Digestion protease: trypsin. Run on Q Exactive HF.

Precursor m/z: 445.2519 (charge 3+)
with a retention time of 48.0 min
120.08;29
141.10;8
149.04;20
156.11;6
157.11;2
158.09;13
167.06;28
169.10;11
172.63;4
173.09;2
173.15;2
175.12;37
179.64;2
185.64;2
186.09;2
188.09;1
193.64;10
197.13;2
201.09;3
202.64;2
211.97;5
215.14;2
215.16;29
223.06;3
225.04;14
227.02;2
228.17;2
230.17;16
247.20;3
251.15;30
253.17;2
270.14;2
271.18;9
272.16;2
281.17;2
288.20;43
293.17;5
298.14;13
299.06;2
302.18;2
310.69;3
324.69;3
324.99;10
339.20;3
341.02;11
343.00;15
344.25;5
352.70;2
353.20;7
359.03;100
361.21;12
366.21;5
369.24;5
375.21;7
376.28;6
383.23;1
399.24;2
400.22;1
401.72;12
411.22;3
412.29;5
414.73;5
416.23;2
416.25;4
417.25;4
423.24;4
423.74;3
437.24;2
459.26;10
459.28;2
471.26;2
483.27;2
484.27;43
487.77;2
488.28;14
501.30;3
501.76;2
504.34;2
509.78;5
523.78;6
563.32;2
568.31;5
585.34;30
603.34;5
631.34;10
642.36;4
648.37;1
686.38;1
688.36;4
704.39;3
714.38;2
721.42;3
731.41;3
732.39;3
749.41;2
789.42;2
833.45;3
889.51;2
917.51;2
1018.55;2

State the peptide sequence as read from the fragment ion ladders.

The 3+ precursor ion, m/z 445.2519, has neutral mass 1332.734 Da.

y series, read from the C-terminus, starting from water plus a proton (19.018):
y1 175.12: +156.10 = R
y2 288.20: +113.08 = L/I
y3 417.25: +129.05 = E
y4 488.28: +71.03 = A
y5 585.34: +97.06 = P
y6 686.38: +101.04 = T
y7 833.45: +147.07 = F
Taking the last y ion from MH+ leaves 500.29 = tentatively D + R, after taking off the terminal +229.16, order unknown

b series | from N-terminus | start H+ (1.007):
b2 501.30: +500.29 = tentatively D + R, after taking off the terminal +229.16, order unknown
b3 648.37: +147.07 = F
b4 749.41: +101.04 = T
b6 917.51: +168.10 = tentatively A + P, order unknown
MH+ - H2O - last b ion: 398.22 = an unread stretch

That gives <gap 500.29>FTPAELR; these steps do not settle the rest. L is written for L/I.

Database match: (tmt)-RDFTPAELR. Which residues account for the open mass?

(tmt)-RD weighs 500.291, for the gap of 500.29.
Total: 1332.735 Da calculated, 1332.734 Da from the precursor.

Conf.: 0.99
Annotated peaks: 175.12 y1 +R, 288.20 y2 +L, 417.25 y3 +E, 488.28 y4 +A, 585.34 y5 +P, 293.17 y5++, 686.38 y6 +T, 833.45 y7 +F, 193.64 b1++ +(tmt)-R, 501.30 b2 +D, 251.15 b2++, 648.37 b3 +F, 324.69 b3++, 749.41 b4 +T, 375.21 b4++, 423.74 b5++ +P, 917.51 b6 +A, 459.26 b6++, 523.78 b7++ +E, 157.11 y1-H2O, 158.09 y1-NH3, 271.18 y2-NH3, 399.24 y3-H2O, 400.22 y3-NH3, 471.26 y4-NH3, 568.31 y5-NH3, 484.27 b2-NH3, 631.34 b3-NH3, 731.41 b4-H2O, 732.39 b4-NH3, 366.21 b4-H2O++, 414.73 b5-H2O++, 721.42 a4, 889.51 a6, 141.10 PA-CO internal, 169.10 PA internal, 173.09 AE-CO internal, 201.09 AE internal, 270.14 TPA internal, 298.14 PAE internal, 411.22 PAEL internal, 120.08 imm. F, 230.17 intact tag